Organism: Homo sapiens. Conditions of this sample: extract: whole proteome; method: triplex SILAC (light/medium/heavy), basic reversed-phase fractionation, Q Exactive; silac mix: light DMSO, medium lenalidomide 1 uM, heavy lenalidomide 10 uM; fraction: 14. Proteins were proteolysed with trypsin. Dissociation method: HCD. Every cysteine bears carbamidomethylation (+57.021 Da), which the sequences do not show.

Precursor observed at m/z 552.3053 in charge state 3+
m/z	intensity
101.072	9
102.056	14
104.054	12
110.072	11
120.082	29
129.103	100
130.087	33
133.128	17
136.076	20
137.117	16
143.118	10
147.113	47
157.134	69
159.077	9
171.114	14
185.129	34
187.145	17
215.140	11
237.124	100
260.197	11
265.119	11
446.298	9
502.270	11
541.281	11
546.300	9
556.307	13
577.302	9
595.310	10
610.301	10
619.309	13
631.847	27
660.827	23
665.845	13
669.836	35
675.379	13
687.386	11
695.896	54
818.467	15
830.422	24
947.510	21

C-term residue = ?
Lysine, symbol K.

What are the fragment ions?
102.06  imm E
129.10  y1-H2O
130.09  y1-NH3
136.08  imm Y
147.11  y1
215.14  y4-NH3++
237.12  a2
260.20  y2
265.12  b2
446.30  y4
546.30  precursor-H2O+++
577.30  b5-H2O
595.31  b5
631.85  y11++
687.39  y12-NH3++
695.90  y12++
818.47  y7
947.51  y8

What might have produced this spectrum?
TYKTTIEEDKSVLK - 99%

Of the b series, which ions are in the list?
b2 and b5.

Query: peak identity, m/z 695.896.
The annotation at m/z 695.896 is y12++, which stands for the last 12 residues (KTTIEEDKSVLK), charge 2+.

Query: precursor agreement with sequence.
Theoretical m/z 552.3014; mass error +7.0 ppm.

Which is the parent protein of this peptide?
Actin-histidine N-methyltransferase (SETD3, Q86TU7), residues 440 to 453.